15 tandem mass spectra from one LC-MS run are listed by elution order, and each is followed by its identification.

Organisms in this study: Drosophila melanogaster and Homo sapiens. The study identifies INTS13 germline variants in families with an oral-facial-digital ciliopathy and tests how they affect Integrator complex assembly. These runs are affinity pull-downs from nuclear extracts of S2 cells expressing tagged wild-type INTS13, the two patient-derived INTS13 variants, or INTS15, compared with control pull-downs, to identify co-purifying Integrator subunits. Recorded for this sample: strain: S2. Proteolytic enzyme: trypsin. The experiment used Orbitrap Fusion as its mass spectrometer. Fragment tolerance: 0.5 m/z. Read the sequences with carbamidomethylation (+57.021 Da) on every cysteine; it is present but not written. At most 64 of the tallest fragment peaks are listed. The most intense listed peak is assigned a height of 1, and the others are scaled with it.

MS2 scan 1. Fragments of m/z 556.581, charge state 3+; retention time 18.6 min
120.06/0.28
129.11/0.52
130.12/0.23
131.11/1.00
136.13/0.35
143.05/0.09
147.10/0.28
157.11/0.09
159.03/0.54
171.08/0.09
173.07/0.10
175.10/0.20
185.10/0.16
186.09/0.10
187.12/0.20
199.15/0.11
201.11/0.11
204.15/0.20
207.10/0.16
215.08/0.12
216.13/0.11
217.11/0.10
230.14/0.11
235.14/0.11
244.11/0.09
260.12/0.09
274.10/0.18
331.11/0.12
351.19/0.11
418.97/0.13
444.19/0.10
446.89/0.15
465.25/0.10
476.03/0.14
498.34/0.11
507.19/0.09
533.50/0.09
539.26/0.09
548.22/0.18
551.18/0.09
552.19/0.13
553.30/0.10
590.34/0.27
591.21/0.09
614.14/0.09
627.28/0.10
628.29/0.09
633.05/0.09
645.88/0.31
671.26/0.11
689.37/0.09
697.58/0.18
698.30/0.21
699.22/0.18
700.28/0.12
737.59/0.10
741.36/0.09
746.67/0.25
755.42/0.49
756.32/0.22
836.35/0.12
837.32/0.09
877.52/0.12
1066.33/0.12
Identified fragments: 120.06 = immonium F, 129.11 = y1-H2O, 131.11 = a2, 147.10 = y1, 159.03 = b2, 187.12 = y2-NH3, 204.15 = y2, 274.10 = b3, 351.19 = y3, 418.97 = y7++, 465.25 = y4, 552.19 = y5, 590.34 = y10++, 698.30 = y12++, 755.42 = y13++, 836.35 = y7, 1066.33 = y9
ID: SADSQLDDHFSNFGK
Probability: 0.99
Elemental formula: C71H102N20O27
Source protein: LD24355p (Dmel\CG3163, Q9W1C8)

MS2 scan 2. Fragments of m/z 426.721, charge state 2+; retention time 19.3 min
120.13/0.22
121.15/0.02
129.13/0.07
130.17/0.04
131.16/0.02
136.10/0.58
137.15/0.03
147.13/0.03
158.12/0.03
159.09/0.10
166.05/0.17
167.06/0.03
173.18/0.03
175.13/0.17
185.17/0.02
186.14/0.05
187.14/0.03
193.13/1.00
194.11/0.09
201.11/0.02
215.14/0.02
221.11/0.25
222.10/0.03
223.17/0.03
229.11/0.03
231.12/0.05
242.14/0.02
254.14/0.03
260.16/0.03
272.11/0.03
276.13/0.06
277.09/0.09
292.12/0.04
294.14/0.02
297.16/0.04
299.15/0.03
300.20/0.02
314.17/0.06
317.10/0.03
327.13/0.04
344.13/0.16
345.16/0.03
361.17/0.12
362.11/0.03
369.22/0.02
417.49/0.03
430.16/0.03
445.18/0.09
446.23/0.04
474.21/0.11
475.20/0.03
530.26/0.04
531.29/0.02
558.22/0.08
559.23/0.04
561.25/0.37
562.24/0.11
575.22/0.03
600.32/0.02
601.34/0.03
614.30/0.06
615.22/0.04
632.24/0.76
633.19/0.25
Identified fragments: 136.10 = immonium Y, 159.09 = immonium W, 175.13 = y1, 193.13 = a2, 221.11 = b2, 292.12 = b3, 344.13 = y2-NH3, 361.17 = y2, 362.11 = y2 M+1, 474.21 = y3, 475.20 = y3 M+1, 561.25 = y4, 562.24 = y4 M+1, 614.30 = y5-H2O, 632.24 = y5, 633.19 = y5 M+1
ID: GYASIWR
Probability: 0.98
Elemental formula: C40H57N11O10
Source protein: SOSS complex subunit B homolog (CG5181, Q9VM17)

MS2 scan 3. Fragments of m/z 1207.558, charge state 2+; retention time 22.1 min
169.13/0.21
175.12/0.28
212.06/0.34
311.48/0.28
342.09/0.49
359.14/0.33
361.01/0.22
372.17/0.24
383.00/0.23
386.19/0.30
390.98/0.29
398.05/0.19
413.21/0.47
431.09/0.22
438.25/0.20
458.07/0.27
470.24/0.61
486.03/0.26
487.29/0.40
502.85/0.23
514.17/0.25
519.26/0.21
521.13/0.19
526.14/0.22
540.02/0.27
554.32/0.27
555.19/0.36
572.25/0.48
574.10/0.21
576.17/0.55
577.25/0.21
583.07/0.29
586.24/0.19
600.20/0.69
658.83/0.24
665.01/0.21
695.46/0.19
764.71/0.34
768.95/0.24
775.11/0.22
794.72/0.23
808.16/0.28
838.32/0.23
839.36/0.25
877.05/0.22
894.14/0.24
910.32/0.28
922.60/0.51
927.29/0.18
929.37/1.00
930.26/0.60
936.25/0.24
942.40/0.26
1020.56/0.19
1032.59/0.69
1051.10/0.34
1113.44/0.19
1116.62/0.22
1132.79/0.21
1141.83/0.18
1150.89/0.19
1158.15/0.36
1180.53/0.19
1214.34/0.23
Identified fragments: 175.12 = y1, 212.06 = b2, 342.09 = b3-NH3, 359.14 = b3, 413.21 = b4-NH3, 470.24 = b5-NH3, 487.29 = b5, 519.26 = y4, 572.25 = a6, 576.17 = y5, 577.25 = y5 M+1, 600.20 = b6, 910.32 = b10-H2O, 929.37 = y8, 930.26 = y8 M+1
ID: NPFAGLVDGGGSGAGNNPQQGTENR
Probability: 0.90
Elemental formula: C98H152N34O38
Source protein: Ubiquilin-like protein (Ubqn, Q9VWD9)

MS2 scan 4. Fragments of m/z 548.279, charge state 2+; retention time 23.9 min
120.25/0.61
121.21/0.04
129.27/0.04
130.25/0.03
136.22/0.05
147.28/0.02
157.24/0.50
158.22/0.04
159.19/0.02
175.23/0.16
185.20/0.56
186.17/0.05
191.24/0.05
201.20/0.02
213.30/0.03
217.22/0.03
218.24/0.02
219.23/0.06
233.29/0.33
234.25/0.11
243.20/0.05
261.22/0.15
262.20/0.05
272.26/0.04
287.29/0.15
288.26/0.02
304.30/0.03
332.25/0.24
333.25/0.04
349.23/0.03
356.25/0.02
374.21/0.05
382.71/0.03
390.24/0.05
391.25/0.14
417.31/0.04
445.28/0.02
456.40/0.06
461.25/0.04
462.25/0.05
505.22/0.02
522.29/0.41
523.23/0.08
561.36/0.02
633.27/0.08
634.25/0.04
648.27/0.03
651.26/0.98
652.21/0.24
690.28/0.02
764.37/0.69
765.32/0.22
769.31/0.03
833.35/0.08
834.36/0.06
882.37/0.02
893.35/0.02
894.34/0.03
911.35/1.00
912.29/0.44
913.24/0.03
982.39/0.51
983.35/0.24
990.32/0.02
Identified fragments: 120.25 = immonium F, 157.24 = a2, 175.23 = y1, 185.20 = b2, 287.29 = y2-NH3, 332.25 = b3, 382.71 = y6++, 391.25 = y3, 417.31 = a4, 445.28 = b4, 456.40 = y7++, 505.22 = y4-NH3, 522.29 = y4, 523.23 = y4 M+1, 633.27 = y5-H2O, 651.26 = y5, 652.21 = y5 M+1, 764.37 = y6, 765.32 = y6 M+1, 911.35 = y7, 912.29 = y7 M+1, 982.39 = y8, 983.35 = y8 M+1
ID: IAFLEMSER
Probability: 0.99
Elemental formula: C48H78N12O15S
Source protein: RE67757p (Ski6, Q8SYC8)

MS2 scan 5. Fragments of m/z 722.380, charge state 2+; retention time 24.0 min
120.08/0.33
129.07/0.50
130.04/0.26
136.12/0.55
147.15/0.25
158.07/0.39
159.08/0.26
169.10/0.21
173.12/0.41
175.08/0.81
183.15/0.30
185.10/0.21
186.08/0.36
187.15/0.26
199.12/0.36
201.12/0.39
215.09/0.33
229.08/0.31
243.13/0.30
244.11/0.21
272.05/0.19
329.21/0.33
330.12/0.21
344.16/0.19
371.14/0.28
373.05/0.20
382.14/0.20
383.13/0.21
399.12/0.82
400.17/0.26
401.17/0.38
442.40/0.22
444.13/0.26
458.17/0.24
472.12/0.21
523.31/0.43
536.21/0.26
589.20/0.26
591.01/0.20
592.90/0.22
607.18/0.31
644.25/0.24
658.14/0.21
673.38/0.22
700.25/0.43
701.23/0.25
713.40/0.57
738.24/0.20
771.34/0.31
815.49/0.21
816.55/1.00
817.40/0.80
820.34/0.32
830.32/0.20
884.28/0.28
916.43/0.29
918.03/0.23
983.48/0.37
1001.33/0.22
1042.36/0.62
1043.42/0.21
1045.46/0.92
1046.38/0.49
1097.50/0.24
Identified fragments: 120.08 = immonium F, 175.08 = y1, 215.09 = a2, 243.13 = b2, 371.14 = a3, 382.14 = b3-NH3, 399.12 = b3, 400.17 = b3 M+1, 444.13 = y4-NH3, 523.31 = y10++, 536.21 = b5-NH3, 673.38 = y6, 713.40 = precursor-H2O++, 771.34 = b7, 820.34 = y7, 884.28 = b8, 983.48 = b9, 1045.46 = y10, 1046.38 = y10 M+1, 1097.50 = b10
ID: (pyro)-QMRPGAFLVNTAR
Probability: 0.99
Elemental formula: C63H102N20O17S

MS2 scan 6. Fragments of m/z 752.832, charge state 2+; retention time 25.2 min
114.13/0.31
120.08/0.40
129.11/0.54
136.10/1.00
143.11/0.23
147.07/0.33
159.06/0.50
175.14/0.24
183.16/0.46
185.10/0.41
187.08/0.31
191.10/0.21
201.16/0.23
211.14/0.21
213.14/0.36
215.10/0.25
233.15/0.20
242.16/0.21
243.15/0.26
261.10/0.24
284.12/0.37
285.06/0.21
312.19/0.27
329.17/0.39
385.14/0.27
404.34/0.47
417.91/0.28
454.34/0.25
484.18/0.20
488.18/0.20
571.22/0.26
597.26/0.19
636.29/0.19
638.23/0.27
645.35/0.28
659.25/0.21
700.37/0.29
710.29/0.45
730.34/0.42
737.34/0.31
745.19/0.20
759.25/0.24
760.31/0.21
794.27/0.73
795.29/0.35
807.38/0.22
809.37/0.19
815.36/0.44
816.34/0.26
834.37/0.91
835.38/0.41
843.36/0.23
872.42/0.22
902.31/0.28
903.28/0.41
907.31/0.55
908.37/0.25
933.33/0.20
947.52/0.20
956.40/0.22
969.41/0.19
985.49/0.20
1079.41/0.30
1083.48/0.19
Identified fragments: 120.08 = immonium F, 175.14 = y1, 191.10 = a2, 201.16 = b2-H2O, 215.10 = y2-NH3, 312.19 = y3-NH3, 329.17 = y3, 710.29 = y6, 809.37 = y7, 969.41 = y8
ID: SMESTCVFSFPGR
Probability: 0.90
Elemental formula: C64H97N17O21S2
Source protein: THO complex subunit 6 (thoc6, Q9VTV1)

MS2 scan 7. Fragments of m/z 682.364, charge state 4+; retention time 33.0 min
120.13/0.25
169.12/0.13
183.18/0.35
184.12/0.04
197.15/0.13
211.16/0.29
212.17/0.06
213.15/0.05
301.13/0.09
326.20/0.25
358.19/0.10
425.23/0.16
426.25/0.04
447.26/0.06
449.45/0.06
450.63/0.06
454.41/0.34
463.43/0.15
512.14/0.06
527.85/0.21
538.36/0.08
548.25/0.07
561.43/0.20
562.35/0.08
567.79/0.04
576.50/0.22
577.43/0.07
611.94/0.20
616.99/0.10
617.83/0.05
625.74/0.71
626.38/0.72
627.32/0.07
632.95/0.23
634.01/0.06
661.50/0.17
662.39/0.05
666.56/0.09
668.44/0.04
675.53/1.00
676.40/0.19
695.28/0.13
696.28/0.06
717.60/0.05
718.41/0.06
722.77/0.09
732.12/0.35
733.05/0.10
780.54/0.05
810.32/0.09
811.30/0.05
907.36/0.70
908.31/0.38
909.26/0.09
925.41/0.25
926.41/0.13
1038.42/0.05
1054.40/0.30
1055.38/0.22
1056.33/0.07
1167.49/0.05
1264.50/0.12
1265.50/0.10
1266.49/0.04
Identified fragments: 120.13 = immonium F, 301.13 = b2, 447.26 = y3, 454.41 = y7++, 463.43 = b8++, 527.85 = y8++, 548.25 = y4, 561.43 = b10++, 616.99 = b11-H2O++, 625.74 = b11++, 632.95 = y10++, 666.56 = b12-H2O++, 675.53 = b12++, 695.28 = y5, 696.28 = y5 M+1, 722.77 = b13-H2O++, 732.12 = b13++, 810.32 = y6, 811.30 = y6 M+1, 907.36 = y7, 908.31 = y7 M+1, 925.41 = b8, 926.41 = b8 M+1, 1054.40 = y8, 1055.38 = y8 M+1, 1167.49 = y9, 1264.50 = y10, 1265.50 = y10 M+1
ID: HYSKPNVVPVEVLPIFPDFTNWK
Probability: 0.99
Elemental formula: C132H192N30O33
Source protein: RNA polymerase II-associated factor 1 homolog (atms, Q9VN55)

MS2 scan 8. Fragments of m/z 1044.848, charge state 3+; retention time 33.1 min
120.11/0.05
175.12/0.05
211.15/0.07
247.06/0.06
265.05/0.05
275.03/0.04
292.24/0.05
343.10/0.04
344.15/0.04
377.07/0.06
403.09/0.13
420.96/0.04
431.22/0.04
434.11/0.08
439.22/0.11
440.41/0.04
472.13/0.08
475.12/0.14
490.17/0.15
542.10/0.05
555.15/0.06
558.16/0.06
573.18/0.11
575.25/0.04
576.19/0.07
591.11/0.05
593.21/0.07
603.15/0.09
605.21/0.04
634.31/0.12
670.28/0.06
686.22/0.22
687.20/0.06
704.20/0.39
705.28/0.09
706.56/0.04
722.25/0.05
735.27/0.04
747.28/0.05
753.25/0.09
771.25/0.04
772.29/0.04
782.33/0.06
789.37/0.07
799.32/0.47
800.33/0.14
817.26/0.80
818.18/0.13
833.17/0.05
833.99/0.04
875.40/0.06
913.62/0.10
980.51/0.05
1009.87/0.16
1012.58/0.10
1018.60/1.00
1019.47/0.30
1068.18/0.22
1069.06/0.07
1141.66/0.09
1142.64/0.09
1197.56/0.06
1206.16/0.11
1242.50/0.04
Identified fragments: 120.11 = immonium F, 175.12 = y1, 265.05 = a2, 275.03 = b2-H2O, 403.09 = b3-H2O, 434.11 = y3, 490.17 = b4-H2O, 634.31 = y5, 704.20 = b6-H2O, 705.28 = b6-H2O M+1, 722.25 = b6, 747.28 = y6, 799.32 = y14++, 875.40 = y7, 913.62 = y16++, 980.51 = b8-H2O, 1009.87 = y18-H2O++ or y18-NH3++, 1012.58 = y8, 1018.60 = y18++, 1068.18 = y19++, 1141.66 = y20++, 1206.16 = y21++, 1242.50 = y10
ID: EYQSTLEFVPLLDGQAVDDHQITVCVR
Probability: 0.99
Elemental formula: C137H214N36O46S
Source protein: Kinesin-like protein Klp10A (Klp10A, Q960Z0)

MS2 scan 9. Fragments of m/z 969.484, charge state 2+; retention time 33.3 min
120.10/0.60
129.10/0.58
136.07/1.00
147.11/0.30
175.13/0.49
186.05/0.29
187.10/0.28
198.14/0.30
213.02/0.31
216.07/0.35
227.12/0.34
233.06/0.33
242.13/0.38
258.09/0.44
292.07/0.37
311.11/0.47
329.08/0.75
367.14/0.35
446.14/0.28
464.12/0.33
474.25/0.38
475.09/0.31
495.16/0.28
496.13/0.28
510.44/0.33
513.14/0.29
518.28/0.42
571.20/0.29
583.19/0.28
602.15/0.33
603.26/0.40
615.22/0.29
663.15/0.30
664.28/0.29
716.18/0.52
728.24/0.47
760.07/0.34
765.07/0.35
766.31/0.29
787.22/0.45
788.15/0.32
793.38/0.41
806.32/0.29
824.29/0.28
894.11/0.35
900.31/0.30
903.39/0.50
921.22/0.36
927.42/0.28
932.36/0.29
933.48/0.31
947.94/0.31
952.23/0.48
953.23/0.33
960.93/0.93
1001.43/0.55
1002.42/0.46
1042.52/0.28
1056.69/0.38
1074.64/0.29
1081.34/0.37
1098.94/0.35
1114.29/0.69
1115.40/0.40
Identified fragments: 120.10 = immonium F, 136.07 = immonium Y, 147.11 = y1, 216.07 = b2, 329.08 = b3, 602.15 = y4, 716.18 = y5, 787.22 = y6, 806.32 = b7-H2O, 824.29 = b7, 900.31 = y7, 1001.43 = y8
ID: QSLYQGFITLANYYEK
Probability: 0.99
Elemental formula: C91H132N20O27

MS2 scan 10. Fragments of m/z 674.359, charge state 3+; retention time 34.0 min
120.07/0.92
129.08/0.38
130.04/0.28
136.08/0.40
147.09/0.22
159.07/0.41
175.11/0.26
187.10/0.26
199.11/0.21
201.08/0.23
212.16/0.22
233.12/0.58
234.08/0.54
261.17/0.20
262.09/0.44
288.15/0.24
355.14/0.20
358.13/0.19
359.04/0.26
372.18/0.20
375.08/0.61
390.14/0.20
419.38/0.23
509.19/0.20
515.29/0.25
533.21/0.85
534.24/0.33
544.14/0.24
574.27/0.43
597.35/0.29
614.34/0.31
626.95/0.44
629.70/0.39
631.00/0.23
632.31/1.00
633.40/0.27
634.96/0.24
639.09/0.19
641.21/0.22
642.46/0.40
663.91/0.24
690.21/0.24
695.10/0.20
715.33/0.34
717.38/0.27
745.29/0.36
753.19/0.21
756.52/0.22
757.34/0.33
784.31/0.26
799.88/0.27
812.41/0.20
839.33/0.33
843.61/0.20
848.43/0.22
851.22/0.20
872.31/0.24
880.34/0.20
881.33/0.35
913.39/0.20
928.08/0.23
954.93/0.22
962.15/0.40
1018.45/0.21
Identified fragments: 120.07 = immonium F, 175.11 = y1, 262.09 = b2, 288.15 = y2, 358.13 = b3-NH3 or y3-NH3, 375.08 = b3 or y3, 509.19 = y10++, 533.21 = y5, 534.24 = y5 M+1, 629.70 = b12-H2O++, 632.31 = y6, 633.40 = y6 M+1, 745.29 = y7, 880.34 = y17++
ID: NFLTELQASGSQLVGTSLR
Probability: 0.90
Elemental formula: C87H145N25O30
Source protein: Nuclear protein localization protein 4 homolog (Npl4, Q9VBP9)

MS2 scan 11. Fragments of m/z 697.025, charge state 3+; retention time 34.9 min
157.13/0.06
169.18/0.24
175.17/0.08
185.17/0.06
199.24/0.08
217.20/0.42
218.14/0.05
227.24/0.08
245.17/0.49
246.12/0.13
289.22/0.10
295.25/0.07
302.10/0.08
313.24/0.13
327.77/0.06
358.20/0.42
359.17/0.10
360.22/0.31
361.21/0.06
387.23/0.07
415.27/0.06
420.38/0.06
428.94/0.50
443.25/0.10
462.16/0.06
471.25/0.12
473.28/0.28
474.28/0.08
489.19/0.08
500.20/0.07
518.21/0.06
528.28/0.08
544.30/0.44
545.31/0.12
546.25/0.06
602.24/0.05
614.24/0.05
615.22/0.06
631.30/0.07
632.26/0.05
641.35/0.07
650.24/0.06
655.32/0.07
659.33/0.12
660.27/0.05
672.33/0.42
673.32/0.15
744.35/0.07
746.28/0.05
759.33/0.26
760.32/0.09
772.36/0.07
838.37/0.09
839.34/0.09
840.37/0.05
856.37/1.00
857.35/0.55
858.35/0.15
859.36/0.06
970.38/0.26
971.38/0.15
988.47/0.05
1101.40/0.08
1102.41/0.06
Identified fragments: 157.13 = y1-H2O, 175.17 = y1, 217.20 = a2, 245.17 = b2, 289.22 = y2, 358.20 = b3, 359.17 = b3 M+1, 360.22 = y3, 361.21 = y3 M+1, 428.94 = y8++, 443.25 = a4, 471.25 = b4, 473.28 = y4, 474.28 = y4 M+1, 544.30 = y5, 545.31 = y5 M+1, 602.24 = b5, 631.30 = a6, 641.35 = b6-H2O, 655.32 = y6-NH3, 659.33 = b6 or y12++, 672.33 = y6, 673.32 = y6 M+1, 759.33 = y7, 760.32 = y7 M+1, 772.36 = b7, 838.37 = y8-H2O, 839.34 = y8-NH3, 840.37 = y8-NH3 M+1, 856.37 = y8, 857.35 = y8 M+1, 970.38 = y9, 971.38 = y9 M+1
ID: LMLLMGLSEMNPSQALANR
Probability: 0.99
Elemental formula: C88H153N25O27S3
Source protein: Integrator complex subunit 2 (IntS2, Q9VX31)

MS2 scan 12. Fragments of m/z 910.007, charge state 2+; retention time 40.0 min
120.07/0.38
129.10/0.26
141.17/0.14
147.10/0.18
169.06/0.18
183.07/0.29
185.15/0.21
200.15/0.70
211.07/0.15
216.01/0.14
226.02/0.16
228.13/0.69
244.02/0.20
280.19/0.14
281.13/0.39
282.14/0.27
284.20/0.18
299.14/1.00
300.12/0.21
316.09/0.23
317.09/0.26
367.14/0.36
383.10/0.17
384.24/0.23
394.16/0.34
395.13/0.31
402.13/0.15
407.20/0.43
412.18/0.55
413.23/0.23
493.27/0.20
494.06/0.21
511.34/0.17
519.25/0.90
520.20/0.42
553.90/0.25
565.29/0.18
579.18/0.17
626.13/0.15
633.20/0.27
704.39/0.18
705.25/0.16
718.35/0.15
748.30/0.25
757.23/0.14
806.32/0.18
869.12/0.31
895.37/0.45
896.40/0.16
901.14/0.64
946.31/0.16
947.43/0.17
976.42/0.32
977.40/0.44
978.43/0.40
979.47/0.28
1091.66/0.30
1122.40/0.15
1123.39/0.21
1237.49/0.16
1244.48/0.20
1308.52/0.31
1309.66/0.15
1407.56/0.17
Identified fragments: 120.07 = immonium F, 129.10 = y1-H2O, 147.10 = y1, 200.15 = a2, 211.07 = b2-NH3, 228.13 = b2, 281.13 = b3-H2O, 299.14 = b3, 384.24 = a4, 394.16 = b4-H2O, 407.20 = y3, 412.18 = b4, 493.27 = b5-H2O, 494.06 = b5-NH3, 511.34 = b5, 565.29 = b6-NH3, 633.20 = y5, 704.39 = y12++, 748.30 = y6, 895.37 = y7, 896.40 = y7 M+1, 901.14 = precursor-H2O++, 1122.40 = y9, 1237.49 = y10, 1308.52 = y11, 1309.66 = y11 M+1, 1407.56 = y12
ID: QVAIVADNIFDLLM(ox)LK
Probability: 0.99
Elemental formula: C83H139N19O24S
Source protein: Mediator of RNA polymerase II transcription subunit 20 (MED20, P91641)

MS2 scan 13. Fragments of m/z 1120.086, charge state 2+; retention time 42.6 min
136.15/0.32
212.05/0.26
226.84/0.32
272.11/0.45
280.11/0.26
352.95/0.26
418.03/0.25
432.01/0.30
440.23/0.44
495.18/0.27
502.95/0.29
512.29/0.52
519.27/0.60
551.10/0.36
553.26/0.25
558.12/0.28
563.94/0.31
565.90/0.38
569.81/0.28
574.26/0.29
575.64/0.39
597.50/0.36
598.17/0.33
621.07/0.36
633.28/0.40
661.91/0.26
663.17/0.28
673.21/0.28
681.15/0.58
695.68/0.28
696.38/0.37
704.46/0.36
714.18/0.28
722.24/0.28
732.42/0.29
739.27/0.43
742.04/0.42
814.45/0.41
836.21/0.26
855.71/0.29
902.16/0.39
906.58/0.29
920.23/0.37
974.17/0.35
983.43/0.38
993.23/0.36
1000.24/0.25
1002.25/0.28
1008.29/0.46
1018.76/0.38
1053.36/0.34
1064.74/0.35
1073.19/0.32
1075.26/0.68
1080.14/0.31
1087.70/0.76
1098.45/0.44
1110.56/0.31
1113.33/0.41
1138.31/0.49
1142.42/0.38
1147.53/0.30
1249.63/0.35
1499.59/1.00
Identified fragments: 136.15 = immonium Y, 495.18 = y4-NH3, 512.29 = y4 or b5, 722.24 = b7-H2O, 855.71 = y15-H2O++, 1053.36 = b10, 1499.59 = y13
ID: TPLSLEVAQNIVSDFISYSR
Probability: 0.90
Elemental formula: C100H159N25O33
Source protein: Integrator complex subunit 15 (IntS15, Q9VPF9)

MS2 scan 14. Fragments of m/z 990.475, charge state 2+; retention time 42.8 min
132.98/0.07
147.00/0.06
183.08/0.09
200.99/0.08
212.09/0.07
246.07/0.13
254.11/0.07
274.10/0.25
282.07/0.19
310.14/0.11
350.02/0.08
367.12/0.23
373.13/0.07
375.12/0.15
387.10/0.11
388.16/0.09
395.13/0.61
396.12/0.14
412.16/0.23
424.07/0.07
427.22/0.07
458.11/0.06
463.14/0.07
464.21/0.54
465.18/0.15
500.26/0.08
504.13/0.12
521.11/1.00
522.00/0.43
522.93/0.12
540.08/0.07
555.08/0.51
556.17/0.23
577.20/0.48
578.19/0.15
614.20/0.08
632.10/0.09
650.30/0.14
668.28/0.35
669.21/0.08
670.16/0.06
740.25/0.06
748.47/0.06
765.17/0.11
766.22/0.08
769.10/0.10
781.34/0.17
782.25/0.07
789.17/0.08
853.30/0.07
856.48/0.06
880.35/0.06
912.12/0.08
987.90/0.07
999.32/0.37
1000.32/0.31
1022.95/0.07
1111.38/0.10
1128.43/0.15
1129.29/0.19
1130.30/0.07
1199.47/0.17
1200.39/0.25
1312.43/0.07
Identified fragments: 147.00 = y1, 183.08 = b2, 254.11 = a3, 282.07 = b3, 310.14 = y2, 367.12 = a4, 395.13 = b4, 396.12 = b4 M+1, 424.07 = y3, 500.26 = y8++, 504.13 = y4-NH3, 521.11 = y4, 522.00 = y4 M+1, 555.08 = b5, 556.17 = b5 M+1, 650.30 = b6-H2O or y5, 668.28 = b6, 669.21 = b6 M+1, 765.17 = y6, 781.34 = b7, 782.25 = b7 M+1, 999.32 = y8, 1111.38 = y9-NH3, 1128.43 = y9, 1199.47 = y10
ID: (pyro)-QAVLCILAESFDEPNYK
Probability: 0.99
Elemental formula: C89H134N20O29S
Source protein: Small ribosomal subunit protein eS12 (RpS12, P80455)

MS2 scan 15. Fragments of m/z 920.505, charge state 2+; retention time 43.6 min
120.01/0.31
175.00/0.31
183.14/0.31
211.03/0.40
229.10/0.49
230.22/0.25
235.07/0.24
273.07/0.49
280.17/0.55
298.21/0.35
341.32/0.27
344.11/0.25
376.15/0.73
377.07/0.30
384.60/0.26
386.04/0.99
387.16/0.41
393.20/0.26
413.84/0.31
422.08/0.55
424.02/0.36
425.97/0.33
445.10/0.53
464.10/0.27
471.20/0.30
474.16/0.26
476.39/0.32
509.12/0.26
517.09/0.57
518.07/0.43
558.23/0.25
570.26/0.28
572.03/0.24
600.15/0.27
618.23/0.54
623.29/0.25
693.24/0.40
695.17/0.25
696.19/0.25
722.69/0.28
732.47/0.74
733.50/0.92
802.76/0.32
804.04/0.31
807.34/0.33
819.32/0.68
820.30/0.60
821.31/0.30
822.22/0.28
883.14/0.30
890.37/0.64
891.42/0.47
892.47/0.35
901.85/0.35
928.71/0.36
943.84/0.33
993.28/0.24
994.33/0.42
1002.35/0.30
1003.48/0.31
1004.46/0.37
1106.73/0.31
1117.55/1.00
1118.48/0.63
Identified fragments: 175.00 = y1, 235.07 = a2, 376.15 = b3, 471.20 = y4-NH3, 695.17 = a6, 732.47 = y6, 819.32 = y7, 890.37 = y8, 891.42 = y8 M+1, 1003.48 = y9, 1117.55 = y10, 1118.48 = y10 M+1
ID: FDLFSLNLASPFSLLR
Probability: 0.90
Elemental formula: C88H134N20O23